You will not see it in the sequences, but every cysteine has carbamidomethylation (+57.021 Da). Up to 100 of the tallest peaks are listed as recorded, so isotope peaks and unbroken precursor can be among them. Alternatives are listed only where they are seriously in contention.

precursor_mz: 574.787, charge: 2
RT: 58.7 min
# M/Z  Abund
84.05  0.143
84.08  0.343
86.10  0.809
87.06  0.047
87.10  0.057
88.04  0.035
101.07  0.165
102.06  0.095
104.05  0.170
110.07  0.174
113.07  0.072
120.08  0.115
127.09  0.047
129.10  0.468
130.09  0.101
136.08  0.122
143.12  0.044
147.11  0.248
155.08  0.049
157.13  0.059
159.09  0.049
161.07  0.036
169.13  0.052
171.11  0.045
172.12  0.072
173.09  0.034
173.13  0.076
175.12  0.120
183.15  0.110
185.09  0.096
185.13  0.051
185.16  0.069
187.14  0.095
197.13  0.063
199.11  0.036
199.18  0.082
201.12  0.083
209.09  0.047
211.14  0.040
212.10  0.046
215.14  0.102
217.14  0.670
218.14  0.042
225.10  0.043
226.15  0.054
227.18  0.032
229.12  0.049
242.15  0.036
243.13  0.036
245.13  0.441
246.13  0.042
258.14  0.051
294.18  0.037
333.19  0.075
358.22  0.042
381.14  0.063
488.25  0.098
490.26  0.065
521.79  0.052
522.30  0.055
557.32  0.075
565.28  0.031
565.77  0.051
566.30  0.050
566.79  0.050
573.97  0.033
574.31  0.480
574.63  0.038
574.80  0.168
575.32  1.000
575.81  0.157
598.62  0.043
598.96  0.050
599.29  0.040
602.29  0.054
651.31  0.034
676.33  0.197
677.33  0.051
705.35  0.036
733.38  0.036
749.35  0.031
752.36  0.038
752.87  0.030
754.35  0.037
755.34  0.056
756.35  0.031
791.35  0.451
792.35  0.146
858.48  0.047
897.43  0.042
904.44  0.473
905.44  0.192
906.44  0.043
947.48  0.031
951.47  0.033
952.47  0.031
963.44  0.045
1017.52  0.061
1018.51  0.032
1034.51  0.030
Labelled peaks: 84.05 [immonium E-18]; 84.08 [immonium K-17]; 86.10 [immonium L/I]; 87.10 [immonium L/I isotope]; 101.07 [immonium Q]; 102.06 [immonium E]; 104.05 [immonium M]; 129.10 [y1-18]; 130.09 [y1-17]; 147.11 [y1]; 199.18 [internal-LI-28]; 201.12 [y2-17]; 217.14 [a2]; 218.14 [a2 isotope]; 227.18 [internal-LI]; 229.12 [internal-IN(deam)]; 245.13 [b2]; 246.13 [b2 isotope]; 358.22 [b3]; 490.26 [y5]; 676.33 [y7]; 677.33 [y7 isotope]; 791.35 [y8]; 792.35 [y8 isotope]; 904.44 [y9]; 905.44 [y9 isotope]; 906.44 [y9 2nd isotope]; 1017.52 [y10]
Proposed peptide: MLIN(deam)GESGQAK (prob. 0.99)
Chemical formula: C47H81N13O18S
Theoretical neutral mass: 1147.5543 Da
Share of listed intensity explained: 51%
Bonds covered: 6 of 10
Protein: cGMP-specific 3',5'-cyclic phosphodiesterase (PDE5A, O76074)
Location: 863-873
Neutral mass: 1147.559 Da

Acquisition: Taxon: Homo sapiens. Sample details: material: glioblastoma cell line cells. Ions fragmented via HCD.